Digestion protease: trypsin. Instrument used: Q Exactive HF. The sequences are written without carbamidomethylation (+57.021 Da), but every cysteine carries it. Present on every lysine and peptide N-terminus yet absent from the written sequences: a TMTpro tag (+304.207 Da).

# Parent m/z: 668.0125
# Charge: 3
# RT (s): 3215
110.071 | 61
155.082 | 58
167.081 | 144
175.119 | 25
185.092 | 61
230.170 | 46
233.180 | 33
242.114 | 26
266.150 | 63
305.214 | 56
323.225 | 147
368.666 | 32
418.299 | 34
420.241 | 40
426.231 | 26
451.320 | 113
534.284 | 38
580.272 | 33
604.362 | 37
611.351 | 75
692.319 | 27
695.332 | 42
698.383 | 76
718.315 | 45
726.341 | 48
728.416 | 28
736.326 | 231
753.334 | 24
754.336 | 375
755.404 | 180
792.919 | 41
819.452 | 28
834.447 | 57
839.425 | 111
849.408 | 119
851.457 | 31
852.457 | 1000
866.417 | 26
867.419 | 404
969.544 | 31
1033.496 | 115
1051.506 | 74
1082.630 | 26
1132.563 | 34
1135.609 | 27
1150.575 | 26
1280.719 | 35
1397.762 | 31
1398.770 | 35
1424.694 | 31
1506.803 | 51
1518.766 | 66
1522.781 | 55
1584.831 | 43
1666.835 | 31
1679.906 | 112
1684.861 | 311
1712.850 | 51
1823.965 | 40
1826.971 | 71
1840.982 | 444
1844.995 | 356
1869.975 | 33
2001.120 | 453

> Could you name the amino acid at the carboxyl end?
Lysine, i.e. K.

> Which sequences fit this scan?
DCSSIPSVPGSCK
Estimated confidence: 99%
Lower-ranked matches: none found

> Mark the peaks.
155.082  int. PG
167.081  int. PS-H2O
185.092  int. PS
242.114  int. PGS
305.214  whole tag
420.241  b1
451.320  y1
580.272  b2
611.351  y2
698.383  y3
726.341  a4
736.326  b4-H2O
754.336  b4
755.404  y4
834.447  y5-H2O
839.425  a5
849.408  b5-H2O
852.457  y5
867.419  b5
1033.496  b7-H2O
1051.506  b7
1132.563  b8-H2O
1135.609  y8
1150.575  b8

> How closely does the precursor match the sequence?
Theoretical m/z = 668.0125, thus error = 0.0 ppm.

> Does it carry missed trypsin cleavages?
Zero.